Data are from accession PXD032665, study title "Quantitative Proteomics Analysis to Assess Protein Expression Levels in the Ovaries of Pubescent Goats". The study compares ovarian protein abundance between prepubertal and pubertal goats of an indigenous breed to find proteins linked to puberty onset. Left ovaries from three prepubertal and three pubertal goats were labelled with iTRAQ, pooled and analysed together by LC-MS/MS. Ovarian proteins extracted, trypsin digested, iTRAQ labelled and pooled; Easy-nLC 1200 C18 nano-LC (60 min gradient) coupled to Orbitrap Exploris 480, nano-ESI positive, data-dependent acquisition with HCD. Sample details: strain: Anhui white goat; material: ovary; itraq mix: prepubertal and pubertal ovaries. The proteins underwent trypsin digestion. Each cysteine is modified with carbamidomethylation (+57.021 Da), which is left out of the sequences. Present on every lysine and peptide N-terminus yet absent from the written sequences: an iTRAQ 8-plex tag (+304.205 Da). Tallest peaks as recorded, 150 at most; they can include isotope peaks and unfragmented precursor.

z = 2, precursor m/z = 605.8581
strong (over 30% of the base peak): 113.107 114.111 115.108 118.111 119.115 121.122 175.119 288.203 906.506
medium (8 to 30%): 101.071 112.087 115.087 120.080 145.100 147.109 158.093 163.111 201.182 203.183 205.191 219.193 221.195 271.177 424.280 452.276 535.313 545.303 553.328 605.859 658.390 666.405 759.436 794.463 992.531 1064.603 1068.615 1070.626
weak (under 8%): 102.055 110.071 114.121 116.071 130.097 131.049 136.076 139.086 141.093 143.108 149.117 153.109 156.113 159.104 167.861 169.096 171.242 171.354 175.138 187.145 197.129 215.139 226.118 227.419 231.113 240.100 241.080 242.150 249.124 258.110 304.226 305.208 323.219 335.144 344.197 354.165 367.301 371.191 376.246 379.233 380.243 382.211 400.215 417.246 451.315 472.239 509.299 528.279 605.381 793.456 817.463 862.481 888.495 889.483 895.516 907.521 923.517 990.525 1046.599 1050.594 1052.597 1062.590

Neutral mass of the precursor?
With 1.00728 as the proton mass, (m/z − 1.00728) × 2 = 1209.702 Da.

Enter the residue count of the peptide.
Peptide length = 7 residues.

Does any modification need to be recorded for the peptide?
None.

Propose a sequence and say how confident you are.
FTLQELR - high, 99%

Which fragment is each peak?
  101.071 Imm-Q
  102.055 Imm-E
  112.087 Imm-R-NH3
  113.107 reporter
  114.111 reporter
  114.121 reporter
  115.108 reporter
  118.111 reporter
  119.115 reporter
  121.122 reporter
  158.093 y1-NH3
  175.119 y1
  271.177 y2-NH3
  288.203 y2
  371.191 internal-LQE
  400.215 y3-NH3
  417.246 y3
  424.280 a1
  452.276 b1
  472.239 internal-TLQE
  528.279 y4-NH3
  535.313 b2-H2O
  545.303 y4
  553.328 b2
  605.859 parent^2
  658.390 y5
  666.405 b3
  759.436 y6
  794.463 b4
  895.516 a5
  923.517 b5

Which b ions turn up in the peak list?
b1, b2, b3, b4 and b5.

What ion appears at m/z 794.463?
You are looking at b4 at m/z 794.463, which corresponds to the first 4 residues (FTLQ), charge 1+.